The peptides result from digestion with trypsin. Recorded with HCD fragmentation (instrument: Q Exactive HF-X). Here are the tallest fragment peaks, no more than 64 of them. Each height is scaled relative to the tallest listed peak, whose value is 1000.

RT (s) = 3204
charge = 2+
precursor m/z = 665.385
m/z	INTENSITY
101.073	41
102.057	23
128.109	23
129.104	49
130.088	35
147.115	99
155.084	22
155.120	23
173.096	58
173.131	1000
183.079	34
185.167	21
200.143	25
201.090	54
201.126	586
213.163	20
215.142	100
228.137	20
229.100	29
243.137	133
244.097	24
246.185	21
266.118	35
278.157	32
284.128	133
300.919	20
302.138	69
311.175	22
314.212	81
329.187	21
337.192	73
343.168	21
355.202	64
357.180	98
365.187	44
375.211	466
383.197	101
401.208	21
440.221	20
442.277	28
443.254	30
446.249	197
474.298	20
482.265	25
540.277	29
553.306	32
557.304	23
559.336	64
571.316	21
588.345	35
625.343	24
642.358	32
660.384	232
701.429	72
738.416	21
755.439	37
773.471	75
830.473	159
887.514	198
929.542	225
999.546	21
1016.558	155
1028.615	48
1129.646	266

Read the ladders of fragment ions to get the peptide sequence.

Given a precursor m/z of 665.385 and a charge of 2+, the neutral mass equals 1328.755 Da.

The y ladder begins at 19.018 (water plus a proton) and is read from the C-terminus:
y1 147.115: +128.097 = K
y2 278.157: +131.042 = M
y3 375.211: +97.054 = P
y4 446.249: +71.038 = A
y5 559.336: +113.087 = L/I
y6 660.384: +101.048 = T
y7 773.471: +113.087 = L/I
y8 887.514: +114.043 = N
y9 1016.558: +129.044 = E
y10 1129.646: +113.088 = L/I
From the end of the y ladder to the whole peptide (MH+): 200.12 = possibly L/I + S, or T + V (order not shown)

b-ion series, N-terminus onward, starting at 1.007 (a proton):
b2 201.126: +200.119 = possibly L/I + S, or T + V (order not shown)
b3 314.212: +113.086 = L/I
b4 443.254: +129.042 = E
b5 557.304: +114.050 = N

What the steps support is [200.119 Da]LENLTLAPMK; they leave the rest open. I and L are not distinguished.

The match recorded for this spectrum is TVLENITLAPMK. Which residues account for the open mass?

Gap 200.119 -> TV (200.116)
Peptide mass: 1328.737 Da (calculated).

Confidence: confident
Assignments: y1 (147.115); y2 (278.157); y3 (375.211); y4 (446.249); y5 (559.336); y6 (660.384); y7 (773.471); y8 (887.514); y9 (1016.558); y10 (1129.646); b2 (201.126); b3 (314.212); b4 (443.254); b5 (557.304); y1-18 (129.104); y1-17 (130.088); b5-17 (540.277); a2 (173.131); int. VL-28 (185.167); int. NI-28 (200.143); int. VL (213.163); int. IT (215.142); int. NI (228.137); int. LE (243.137); int. EN (244.097); int. NIT-18 (311.175); int. NIT (329.187); int. LEN (357.180); immonium E (102.057)
Probable second peptide in the scan: EATVVELNDLVK (2+), giving b2 (201.090); y2 (246.185); b3 (302.138); b4 (401.208); y4 (474.298); y5 (588.345); y6 (701.429); y7 (830.473); y8 (929.542); y9 (1028.615)